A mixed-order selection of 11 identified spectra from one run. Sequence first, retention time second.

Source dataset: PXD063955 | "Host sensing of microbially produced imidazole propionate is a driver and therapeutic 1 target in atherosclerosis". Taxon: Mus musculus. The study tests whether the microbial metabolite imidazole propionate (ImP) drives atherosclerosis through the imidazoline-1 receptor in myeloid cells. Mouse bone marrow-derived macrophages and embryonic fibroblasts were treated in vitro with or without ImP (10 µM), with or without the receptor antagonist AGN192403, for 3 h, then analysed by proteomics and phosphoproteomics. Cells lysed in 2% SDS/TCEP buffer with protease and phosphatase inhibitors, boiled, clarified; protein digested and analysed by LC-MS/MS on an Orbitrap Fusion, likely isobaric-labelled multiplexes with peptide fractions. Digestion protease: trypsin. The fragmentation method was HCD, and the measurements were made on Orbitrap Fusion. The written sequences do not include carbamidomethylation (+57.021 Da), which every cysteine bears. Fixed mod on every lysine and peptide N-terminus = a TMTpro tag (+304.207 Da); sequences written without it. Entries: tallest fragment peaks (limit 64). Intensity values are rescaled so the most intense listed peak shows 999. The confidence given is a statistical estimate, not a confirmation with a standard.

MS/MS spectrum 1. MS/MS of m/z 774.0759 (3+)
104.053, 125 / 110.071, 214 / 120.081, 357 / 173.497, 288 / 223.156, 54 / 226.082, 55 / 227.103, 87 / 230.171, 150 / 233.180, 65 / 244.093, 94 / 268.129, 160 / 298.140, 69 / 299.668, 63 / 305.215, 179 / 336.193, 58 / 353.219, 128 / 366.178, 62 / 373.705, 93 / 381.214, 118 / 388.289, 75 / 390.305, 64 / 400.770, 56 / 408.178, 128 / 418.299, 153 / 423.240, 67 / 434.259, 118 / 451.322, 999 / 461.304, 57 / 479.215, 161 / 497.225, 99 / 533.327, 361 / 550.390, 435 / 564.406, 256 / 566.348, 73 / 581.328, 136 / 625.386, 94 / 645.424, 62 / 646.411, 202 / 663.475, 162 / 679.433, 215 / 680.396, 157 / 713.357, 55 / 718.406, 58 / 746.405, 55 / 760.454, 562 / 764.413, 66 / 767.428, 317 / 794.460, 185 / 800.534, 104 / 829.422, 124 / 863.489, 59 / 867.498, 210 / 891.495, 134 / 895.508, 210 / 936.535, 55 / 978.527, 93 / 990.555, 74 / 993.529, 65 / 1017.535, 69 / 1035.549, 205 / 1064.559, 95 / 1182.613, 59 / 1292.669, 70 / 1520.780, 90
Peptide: IDINMSGFNETDDLK
Chance of being right: 99%
Also possible: nothing close
Ions assigned: y1 at 451.32 | b4 at 760.45 | b2 at 533.33 | imm F at 120.08 | y2 at 564.41 | y3 at 679.43 | y5 at 895.51 | b7 at 1035.55 | b3 at 646.41 | y4 at 794.46 | cleaved tag at 305.22 | b1 at 418.30 | b5 at 891.50 | imm M at 104.05 | int NE at 244.09 | b6 at 978.53 | b7-H2O at 1017.54 | a1 at 390.31 | b8 at 1182.61 | int NE-H2O at 226.08
Eluted at 255.9 min

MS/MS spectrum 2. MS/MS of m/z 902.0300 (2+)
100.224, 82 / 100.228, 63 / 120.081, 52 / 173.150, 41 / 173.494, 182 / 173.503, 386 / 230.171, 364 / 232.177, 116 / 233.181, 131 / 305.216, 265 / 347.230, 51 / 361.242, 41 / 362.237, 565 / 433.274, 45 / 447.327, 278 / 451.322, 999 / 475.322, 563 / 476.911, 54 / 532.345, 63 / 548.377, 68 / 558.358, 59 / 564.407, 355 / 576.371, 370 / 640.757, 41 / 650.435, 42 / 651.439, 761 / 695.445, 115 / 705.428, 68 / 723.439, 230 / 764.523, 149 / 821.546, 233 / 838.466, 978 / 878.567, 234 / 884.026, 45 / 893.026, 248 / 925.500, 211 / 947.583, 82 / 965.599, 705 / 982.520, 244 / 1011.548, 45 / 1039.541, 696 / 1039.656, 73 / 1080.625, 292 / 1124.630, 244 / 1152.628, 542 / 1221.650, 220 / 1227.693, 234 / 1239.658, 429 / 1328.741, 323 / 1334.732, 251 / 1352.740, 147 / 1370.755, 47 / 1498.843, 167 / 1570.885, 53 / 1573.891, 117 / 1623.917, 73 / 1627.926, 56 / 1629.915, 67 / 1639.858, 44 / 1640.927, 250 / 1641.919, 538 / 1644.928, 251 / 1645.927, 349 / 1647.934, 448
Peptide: GITFDSGGISIK
Chance of being right: 99%
Also possible: nothing close
Ions assigned: y1 at 451.32 | b5 at 838.47 | y3 at 651.44 | y7 at 965.60 | b8 at 1039.54 | b1 at 362.24 | b2 at 475.32 | b9 at 1152.63 | b10 at 1239.66 | b3 at 576.37 | y2 at 564.41 | y10 at 1328.74 | y8 at 1080.63 | a2 at 447.33 | cleaved tag at 305.22 | b11-H2O at 1334.73 | precursor-H2O++ at 893.03 | b7 at 982.52 | a9 at 1124.63 | y9 at 1227.69 | y6 at 878.57 | y5 at 821.55 | b4 at 723.44 | b10-H2O at 1221.65 | b6 at 925.50 | y4 at 764.52 | b11 at 1352.74 | a4 at 695.45 | y7-H2O at 947.58 | a3 at 548.38 | b4-H2O at 705.43 | b3-H2O at 558.36 | imm F at 120.08 | a8 at 1011.55
Eluted at 217.8 min

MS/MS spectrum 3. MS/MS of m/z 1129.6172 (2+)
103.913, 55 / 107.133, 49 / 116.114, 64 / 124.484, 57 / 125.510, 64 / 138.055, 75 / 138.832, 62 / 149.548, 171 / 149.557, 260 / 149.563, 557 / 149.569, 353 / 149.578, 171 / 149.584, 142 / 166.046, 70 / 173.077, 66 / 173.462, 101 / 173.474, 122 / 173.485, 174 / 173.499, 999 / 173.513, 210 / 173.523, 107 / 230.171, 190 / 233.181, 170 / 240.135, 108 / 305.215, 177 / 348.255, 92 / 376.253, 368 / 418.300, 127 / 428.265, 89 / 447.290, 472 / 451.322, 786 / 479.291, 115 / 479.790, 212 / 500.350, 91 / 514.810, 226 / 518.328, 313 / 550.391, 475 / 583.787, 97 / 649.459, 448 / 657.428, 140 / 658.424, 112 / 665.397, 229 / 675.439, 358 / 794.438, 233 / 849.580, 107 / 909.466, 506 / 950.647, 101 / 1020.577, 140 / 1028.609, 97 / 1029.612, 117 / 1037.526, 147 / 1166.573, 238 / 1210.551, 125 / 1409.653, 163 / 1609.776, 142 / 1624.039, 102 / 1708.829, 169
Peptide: AAAFEDQENETVVVK
Chance of being right: 99%
Also possible: nothing close
Ions assigned: y1 at 451.32 | b6 at 909.47 | y2 at 550.39 | b2 at 447.29 | y3 at 649.46 | b1 at 376.25 | b3 at 518.33 | b8 at 1166.57 | b5 at 794.44 | b4 at 665.40 | cleaved tag at 305.22 | b13 at 1708.83 | b10 at 1409.65 | b7 at 1037.53 | b12 at 1609.78 | y5 at 849.58 | a1 at 348.26
Eluted at 155.7 min

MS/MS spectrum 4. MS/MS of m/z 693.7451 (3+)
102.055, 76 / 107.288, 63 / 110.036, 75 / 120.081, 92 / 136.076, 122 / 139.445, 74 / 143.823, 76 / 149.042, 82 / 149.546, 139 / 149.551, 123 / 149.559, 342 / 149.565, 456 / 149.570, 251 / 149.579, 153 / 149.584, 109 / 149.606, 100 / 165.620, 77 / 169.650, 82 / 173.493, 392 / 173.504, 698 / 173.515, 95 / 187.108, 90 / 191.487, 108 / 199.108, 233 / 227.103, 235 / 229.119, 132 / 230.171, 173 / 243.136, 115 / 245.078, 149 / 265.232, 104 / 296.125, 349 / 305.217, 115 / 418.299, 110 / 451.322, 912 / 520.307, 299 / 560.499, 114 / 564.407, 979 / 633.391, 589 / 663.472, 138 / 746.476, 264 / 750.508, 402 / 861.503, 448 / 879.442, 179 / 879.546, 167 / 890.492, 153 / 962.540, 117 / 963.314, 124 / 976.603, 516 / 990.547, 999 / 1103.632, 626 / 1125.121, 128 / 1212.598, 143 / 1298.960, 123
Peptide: TNLLDELPESVLK
Chance of being right: 99%
Also possible: nothing close
Ions assigned: b6 at 990.55 | y2 at 564.41 | y1 at 451.32 | b7 at 1103.63 | b3 at 633.39 | y6 at 976.60 | b5 at 861.50 | y4 at 750.51 | b2 at 520.31 | b4 at 746.48 | int PE at 227.10 | int PE-CO at 199.11 | y5 at 879.55 | int DE at 245.08 | y3 at 663.47 | int LD at 229.12 | cleaved tag at 305.22 | int EL at 243.14 | int SV at 187.11 | imm E at 102.06
Eluted at 297.6 min

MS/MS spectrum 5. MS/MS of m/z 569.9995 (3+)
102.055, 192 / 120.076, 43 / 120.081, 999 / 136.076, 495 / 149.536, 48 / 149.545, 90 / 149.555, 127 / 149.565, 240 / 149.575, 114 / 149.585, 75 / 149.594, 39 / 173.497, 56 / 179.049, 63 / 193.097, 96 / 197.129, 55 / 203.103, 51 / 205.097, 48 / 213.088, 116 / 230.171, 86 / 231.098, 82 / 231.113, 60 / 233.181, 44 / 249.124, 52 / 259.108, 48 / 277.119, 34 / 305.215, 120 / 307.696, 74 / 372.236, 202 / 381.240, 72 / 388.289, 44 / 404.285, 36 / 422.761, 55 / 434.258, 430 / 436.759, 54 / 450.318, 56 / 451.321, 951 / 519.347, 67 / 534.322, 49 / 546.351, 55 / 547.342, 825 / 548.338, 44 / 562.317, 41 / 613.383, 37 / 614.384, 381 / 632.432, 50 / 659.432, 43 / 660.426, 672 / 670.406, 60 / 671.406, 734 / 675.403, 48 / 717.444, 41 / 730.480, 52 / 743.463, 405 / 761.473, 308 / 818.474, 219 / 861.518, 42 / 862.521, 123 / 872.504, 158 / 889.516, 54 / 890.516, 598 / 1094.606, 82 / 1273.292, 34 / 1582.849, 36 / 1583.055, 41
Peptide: ELLTEFGYK
Chance of being right: 99%
Also possible: nothing close
Ions assigned: imm F at 120.08 | y1 at 451.32 | b2 at 547.34 | y3 at 671.41 | b3 at 660.43 | b5 at 890.52 | imm Y at 136.08 | b1 at 434.26 | b4-H2O at 743.46 | y2 at 614.38 | b4 at 761.47 | y4 at 818.47 | imm E at 102.06 | b5-H2O at 872.50 | a5 at 862.52 | cleaved tag at 305.22 | int TE-H2O at 213.09 | int TE at 231.10 | b7 at 1094.61 | y2++ at 307.70 | a2 at 519.35 | int EF-CO at 249.12 | int TE-CO at 203.10 | a3 at 632.43 | int FG at 205.10 | int EF-H2O at 259.11 | int EF at 277.12
Eluted at 231.9 min

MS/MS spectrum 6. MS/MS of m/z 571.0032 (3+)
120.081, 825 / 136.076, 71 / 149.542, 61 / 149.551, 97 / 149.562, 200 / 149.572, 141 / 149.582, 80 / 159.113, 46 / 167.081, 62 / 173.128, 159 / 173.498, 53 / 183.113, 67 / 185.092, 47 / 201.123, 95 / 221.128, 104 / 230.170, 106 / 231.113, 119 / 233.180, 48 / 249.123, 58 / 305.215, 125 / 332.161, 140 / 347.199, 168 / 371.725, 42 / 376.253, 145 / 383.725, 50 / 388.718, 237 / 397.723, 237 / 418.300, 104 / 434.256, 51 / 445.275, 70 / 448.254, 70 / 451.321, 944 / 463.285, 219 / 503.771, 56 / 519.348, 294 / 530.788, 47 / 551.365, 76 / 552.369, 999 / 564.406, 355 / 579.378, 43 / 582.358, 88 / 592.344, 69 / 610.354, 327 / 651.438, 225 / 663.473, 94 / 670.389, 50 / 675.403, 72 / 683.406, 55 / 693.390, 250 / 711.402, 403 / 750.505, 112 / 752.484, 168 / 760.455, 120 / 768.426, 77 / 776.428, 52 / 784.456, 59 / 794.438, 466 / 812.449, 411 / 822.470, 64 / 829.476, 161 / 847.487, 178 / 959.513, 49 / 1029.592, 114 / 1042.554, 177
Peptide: ASFTTFTVTK
Chance of being right: 99%
Also possible: nothing close
Ions assigned: y2 at 552.37 | y1 at 451.32 | imm F at 120.08 | b5-H2O at 794.44 | b5 at 812.45 | b4 at 711.40 | b3 at 610.35 | b4-H2O at 693.39 | y3 at 651.44 | b2 at 463.29 | b7-H2O at 1042.55 | y4 at 752.48 | int TV-CO at 173.13 | b1 at 376.25 | cleaved tag at 305.22 | int FT-H2O at 231.11 | int FT-CO at 221.13 | int TV at 201.12 | a3 at 582.36 | b2-H2O at 445.28 | b3-H2O at 592.34 | int TV-H2O at 183.11 | a5 at 784.46 | int FT at 249.12 | a4 at 683.41 | b6 at 959.51
Eluted at 183.5 min

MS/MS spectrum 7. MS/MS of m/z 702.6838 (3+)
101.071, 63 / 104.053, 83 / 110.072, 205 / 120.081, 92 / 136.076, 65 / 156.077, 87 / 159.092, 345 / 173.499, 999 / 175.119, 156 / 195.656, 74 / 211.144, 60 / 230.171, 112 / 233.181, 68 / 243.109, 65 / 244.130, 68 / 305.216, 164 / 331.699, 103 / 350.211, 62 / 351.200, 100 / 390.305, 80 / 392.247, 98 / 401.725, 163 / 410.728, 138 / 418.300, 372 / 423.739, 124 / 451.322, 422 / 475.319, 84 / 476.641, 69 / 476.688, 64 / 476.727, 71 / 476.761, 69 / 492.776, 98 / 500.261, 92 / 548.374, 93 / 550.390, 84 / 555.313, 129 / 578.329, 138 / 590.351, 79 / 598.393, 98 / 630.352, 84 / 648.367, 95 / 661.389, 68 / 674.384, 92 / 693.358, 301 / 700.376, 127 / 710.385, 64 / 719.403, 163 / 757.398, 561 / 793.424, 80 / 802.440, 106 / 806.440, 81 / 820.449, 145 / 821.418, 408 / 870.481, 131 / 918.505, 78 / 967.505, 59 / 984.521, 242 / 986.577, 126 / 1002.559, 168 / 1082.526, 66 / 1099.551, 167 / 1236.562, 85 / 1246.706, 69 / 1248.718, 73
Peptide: ICDQWDNLGSLTHSR
Chance of being right: 99%
Also possible: nothing close
Ions assigned: y7 at 757.40 | b4 at 821.42 | b1 at 418.30 | imm W at 159.09 | b3 at 693.36 | y9 at 984.52 | imm H at 110.07 | y10 at 1099.55 | cleaved tag at 305.22 | y1 at 175.12 | b2 at 578.33 | y8 at 870.48 | y6 at 700.38 | y4 at 500.26 | b7 at 1236.56 | a4 at 793.42 | a1 at 390.31 | y10-NH3 at 1082.53 | imm Q at 101.07 | y9-NH3 at 967.51
Eluted at 165.4 min

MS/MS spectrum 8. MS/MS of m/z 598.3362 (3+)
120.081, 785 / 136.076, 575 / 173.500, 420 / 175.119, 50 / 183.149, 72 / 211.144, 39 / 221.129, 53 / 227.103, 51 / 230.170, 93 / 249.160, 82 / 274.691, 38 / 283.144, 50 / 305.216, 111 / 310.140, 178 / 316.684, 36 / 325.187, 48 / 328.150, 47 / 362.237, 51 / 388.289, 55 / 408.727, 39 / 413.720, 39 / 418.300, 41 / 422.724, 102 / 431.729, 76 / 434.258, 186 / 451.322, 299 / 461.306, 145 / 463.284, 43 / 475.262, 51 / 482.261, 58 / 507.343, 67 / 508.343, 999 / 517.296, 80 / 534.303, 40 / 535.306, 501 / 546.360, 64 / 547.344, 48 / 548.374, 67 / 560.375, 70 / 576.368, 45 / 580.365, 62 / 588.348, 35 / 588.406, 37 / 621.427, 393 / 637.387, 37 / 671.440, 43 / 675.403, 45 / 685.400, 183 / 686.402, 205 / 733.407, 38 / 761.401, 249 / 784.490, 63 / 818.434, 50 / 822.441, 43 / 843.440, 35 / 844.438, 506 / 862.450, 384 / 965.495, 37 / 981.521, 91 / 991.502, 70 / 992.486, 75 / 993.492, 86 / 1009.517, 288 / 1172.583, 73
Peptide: ETPETFYIGK
Chance of being right: 99%
Also possible: nothing close
Ions assigned: y2 at 508.34 | imm F at 120.08 | imm Y at 136.08 | b5-H2O at 844.44 | b2 at 535.31 | y3 at 621.43 | b5 at 862.45 | y1 at 451.32 | b6 at 1009.52 | b4 at 761.40 | b1 at 434.26 | int TPE-H2O at 310.14 | cleaved tag at 305.22 | a6 at 981.52 | b2-H2O at 517.30 | b7 at 1172.58 | b6-H2O at 991.50 | y4 at 784.49 | int PE at 227.10 | int TPE at 328.15 | a4 at 733.41
Eluted at 168.1 min

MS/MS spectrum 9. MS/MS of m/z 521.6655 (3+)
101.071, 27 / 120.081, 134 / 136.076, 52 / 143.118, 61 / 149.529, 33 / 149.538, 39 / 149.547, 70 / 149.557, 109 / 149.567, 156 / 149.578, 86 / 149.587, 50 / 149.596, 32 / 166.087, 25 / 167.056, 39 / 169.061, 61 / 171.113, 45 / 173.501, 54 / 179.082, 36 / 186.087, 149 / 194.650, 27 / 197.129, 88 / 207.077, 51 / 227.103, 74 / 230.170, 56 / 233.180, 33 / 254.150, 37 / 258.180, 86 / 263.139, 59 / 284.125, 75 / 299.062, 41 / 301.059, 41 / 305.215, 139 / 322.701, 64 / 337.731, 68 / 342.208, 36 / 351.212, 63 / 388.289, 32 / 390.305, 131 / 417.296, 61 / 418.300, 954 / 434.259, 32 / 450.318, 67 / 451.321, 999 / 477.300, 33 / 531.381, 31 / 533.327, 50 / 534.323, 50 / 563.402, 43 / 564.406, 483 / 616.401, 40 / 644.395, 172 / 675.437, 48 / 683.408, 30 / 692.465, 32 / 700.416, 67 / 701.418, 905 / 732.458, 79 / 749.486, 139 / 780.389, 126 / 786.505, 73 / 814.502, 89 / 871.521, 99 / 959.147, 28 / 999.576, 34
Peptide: LPEGIGQLK
Chance of being right: 99%
Also possible: nothing close
Ions assigned: y1 at 451.32 | b1 at 418.30 | b4 at 701.42 | y2 at 564.41 | b3 at 644.40 | int GQ at 186.09 | cleaved tag at 305.22 | y4 at 749.49 | a1 at 390.31 | b6 at 871.52 | b5 at 814.50 | y4-NH3 at 732.46 | int PEG at 284.13 | int PE at 227.10 | a5 at 786.51 | int GI-CO at 143.12 | y3-NH3 at 675.44 | int GI at 171.11 | a3 at 616.40 | b7 at 999.58 | y3 at 692.47 | b4-H2O at 683.41 | imm Q at 101.07
Eluted at 184.9 min

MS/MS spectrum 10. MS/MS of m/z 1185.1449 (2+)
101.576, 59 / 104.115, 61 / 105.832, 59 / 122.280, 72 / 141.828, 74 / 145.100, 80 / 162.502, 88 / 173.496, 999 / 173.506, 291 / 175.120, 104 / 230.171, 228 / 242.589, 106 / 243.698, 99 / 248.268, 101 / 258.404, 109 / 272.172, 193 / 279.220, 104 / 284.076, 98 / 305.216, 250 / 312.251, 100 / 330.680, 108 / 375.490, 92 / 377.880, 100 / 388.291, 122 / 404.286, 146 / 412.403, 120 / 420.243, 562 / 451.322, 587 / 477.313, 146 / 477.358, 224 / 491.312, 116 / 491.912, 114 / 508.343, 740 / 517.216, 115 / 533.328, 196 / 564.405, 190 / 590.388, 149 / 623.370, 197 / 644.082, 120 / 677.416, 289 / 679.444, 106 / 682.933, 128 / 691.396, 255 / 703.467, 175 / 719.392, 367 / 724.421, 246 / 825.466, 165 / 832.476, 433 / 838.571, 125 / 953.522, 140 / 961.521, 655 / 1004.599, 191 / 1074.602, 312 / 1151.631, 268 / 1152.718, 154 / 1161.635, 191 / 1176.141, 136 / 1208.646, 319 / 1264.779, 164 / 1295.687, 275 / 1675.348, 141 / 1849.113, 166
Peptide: DLGELELSGPTGATTDGK
Chance of being right: 99%
Also possible: nothing close
Ions assigned: y2 at 508.34 | b6 at 961.52 | y1 at 451.32 | b1 at 420.24 | b5 at 832.48 | b4 at 719.39 | y10 at 1208.65 | b7 at 1074.60 | y11 at 1295.69 | y9 at 1151.63 | a4 at 691.40 | cleaved tag at 305.22 | y4 at 724.42 | y3 at 623.37 | b2 at 533.33 | b8 at 1161.64 | y5 at 825.47 | y7 at 953.52 | precursor-H2O++ at 1176.14 | y2-NH3 at 491.31
Eluted at 199.0 min

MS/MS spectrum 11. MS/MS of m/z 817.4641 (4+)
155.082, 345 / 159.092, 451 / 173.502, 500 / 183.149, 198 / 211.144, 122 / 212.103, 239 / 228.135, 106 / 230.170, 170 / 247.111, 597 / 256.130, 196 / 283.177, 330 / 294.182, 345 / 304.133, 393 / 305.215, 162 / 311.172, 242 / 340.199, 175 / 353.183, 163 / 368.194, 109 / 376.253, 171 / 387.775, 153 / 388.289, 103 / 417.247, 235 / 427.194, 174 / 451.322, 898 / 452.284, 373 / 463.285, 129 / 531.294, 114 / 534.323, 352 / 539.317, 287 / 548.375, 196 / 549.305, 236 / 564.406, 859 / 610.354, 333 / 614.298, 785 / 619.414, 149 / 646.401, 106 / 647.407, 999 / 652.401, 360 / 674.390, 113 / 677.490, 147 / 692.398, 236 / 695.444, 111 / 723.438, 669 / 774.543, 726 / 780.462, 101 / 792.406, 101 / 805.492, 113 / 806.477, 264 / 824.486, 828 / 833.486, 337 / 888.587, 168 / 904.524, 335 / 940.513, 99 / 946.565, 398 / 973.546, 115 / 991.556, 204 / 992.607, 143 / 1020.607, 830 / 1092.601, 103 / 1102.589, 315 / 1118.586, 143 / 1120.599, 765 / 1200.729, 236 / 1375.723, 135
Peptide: TQLWASEPGTPPVPTSLPSQNPILK
Chance of being right: 99%
Also possible: nothing close
Ions assigned: b3 at 647.41 | y1 at 451.32 | y2 at 564.41 | b7 at 1120.60 | y4 at 774.54 | imm W at 159.09 | y15++ at 946.57 | b2 at 534.32 | int PG at 155.08 | int PPV at 294.18 | b4 at 833.49 | b5 at 904.52 | b7-H2O at 1102.59 | int NP at 212.10 | int PGTPPV at 549.31 | y8 at 1200.73 | b6 at 991.56 | int LP-CO at 183.15 | int PGT at 256.13 | int PSQN at 427.19 | y5 at 888.59 | int PGTP at 353.18 | cleaved tag at 305.22 | y4++ at 387.78 | a3 at 619.41 | y3 at 677.49 | b10 at 1375.72 | int LP at 211.14 | b6-H2O at 973.55 | a4 at 805.49 | a7 at 1092.60
Eluted at 293.3 min